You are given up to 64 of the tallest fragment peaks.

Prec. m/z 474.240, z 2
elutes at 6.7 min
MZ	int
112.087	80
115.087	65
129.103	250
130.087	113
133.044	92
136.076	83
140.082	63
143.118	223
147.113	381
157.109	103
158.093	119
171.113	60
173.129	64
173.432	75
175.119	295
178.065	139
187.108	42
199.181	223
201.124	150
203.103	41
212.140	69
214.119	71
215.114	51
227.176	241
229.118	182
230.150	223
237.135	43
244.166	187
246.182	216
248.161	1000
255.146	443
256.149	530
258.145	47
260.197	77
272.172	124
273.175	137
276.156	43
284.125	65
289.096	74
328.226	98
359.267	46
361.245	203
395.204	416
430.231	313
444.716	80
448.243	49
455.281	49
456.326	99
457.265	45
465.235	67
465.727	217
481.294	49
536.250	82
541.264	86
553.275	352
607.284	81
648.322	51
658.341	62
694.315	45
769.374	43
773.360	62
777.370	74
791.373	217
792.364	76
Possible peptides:
* RPSPDYGR [0.99]
Modified residues: none | Chemical formula: C40H62N14O13 | Bond coverage: 5 of 7 | Stretches of unproven order: P4-D5, Y6-G7
Matched peaks:
112.087 imm. R-NH3
136.076 imm. Y
157.109 y(1)-H2O
158.093 y(1)-NH3
175.119 y(1)
215.114 y(2)-NH3
237.135 b(2)-NH3
395.204 y(3)
465.235 precursor-H2O(2+)
465.727 precursor-NH3(2+)
536.250 b(5)-NH3
553.275 b(5)
607.284 y(5)
694.315 y(6)
773.360 b(7)
791.373 y(7)

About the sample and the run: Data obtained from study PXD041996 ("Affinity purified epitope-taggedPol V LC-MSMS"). The sample derives from Arabidopsis thaliana. Digestion was done with trypsin. Note that the data were acquired on Q Exactive with HCD fragmentation.